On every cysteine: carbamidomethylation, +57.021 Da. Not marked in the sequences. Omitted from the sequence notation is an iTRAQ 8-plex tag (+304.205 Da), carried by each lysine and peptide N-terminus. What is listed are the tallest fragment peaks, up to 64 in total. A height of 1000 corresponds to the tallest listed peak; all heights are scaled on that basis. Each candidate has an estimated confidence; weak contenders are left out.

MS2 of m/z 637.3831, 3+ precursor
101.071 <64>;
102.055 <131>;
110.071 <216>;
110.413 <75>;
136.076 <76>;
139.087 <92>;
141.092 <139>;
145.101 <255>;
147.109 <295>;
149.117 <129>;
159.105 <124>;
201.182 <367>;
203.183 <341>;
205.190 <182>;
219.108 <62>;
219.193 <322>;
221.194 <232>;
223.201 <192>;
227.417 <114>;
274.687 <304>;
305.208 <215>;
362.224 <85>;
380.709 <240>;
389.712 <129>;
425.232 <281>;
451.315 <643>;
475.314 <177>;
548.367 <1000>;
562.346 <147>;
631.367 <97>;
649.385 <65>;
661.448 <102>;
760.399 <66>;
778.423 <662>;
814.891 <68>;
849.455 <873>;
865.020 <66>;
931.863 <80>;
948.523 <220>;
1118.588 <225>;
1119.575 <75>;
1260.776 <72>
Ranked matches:
1. GLSSEAVTSLLPK, 0.99
Theoretical neutral mass: 1909.1346 Da
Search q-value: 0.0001
Precursor neutral mass: 1909.127 Da
Annotation:
101.071 <64> (none);
102.055 <131> (immonium E);
110.071 <216> (none);
110.413 <75> (none);
136.076 <76> (none);
139.087 <92> (none);
141.092 <139> (none);
145.101 <255> (none);
147.109 <295> (none);
149.117 <129> (none);
159.105 <124> (none);
201.182 <367> (none);
203.183 <341> (none);
205.190 <182> (none);
219.108 <62> (none);
219.193 <322> (none);
221.194 <232> (none);
223.201 <192> (none);
227.417 <114> (none);
274.687 <304> (y2++);
305.208 <215> (whole tag);
362.224 <85> (none);
380.709 <240> (none);
389.712 <129> (none);
425.232 <281> (none);
451.315 <643> (y1);
475.314 <177> (b2);
548.367 <1000> (y2);
562.346 <147> (b3);
631.367 <97> (b4-H2O);
649.385 <65> (none);
661.448 <102> (y3);
760.399 <66> (none);
778.423 <662> (b5);
814.891 <68> (none);
849.455 <873> (b6);
865.020 <66> (none);
931.863 <80> (none);
948.523 <220> (b7);
1118.588 <225> (b9-H2O);
1119.575 <75> (none);
1260.776 <72> (none)

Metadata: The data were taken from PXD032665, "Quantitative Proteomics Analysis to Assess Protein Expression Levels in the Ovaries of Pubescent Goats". organism=Capra hircus. The sample: strain: Anhui white goat; material: ovary; itraq mix: prepubertal and pubertal ovaries. Protein cleavage by trypsin. Acquired on Q Exactive HF.